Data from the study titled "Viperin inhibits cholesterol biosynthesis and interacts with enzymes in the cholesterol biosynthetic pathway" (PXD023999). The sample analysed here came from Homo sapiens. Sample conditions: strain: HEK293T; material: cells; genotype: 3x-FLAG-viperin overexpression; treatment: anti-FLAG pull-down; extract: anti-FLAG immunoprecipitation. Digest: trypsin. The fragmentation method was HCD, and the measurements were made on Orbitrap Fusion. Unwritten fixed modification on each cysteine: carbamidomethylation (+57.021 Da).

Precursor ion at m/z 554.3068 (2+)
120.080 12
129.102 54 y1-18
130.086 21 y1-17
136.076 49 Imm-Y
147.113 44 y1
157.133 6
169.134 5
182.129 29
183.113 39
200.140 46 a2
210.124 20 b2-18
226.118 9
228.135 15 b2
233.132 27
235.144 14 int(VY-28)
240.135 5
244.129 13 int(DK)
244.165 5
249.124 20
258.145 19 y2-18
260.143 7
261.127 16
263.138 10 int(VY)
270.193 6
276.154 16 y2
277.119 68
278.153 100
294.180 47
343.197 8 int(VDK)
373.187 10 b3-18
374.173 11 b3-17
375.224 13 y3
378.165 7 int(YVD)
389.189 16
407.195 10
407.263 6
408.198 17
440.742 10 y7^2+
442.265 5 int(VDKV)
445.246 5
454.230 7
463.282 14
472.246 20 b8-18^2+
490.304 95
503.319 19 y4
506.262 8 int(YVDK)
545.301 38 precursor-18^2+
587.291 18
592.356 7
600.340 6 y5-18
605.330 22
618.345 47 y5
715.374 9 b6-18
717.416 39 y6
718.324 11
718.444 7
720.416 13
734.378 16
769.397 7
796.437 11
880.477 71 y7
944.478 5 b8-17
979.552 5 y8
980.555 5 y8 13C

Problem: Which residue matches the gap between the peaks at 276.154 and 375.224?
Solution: The distance between the peaks is 99.070, which fits the residue mass of valine (V), 99.068.

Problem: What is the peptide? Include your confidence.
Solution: QVYVDKVEK
Probability correct: 0.99
Not ruled out: none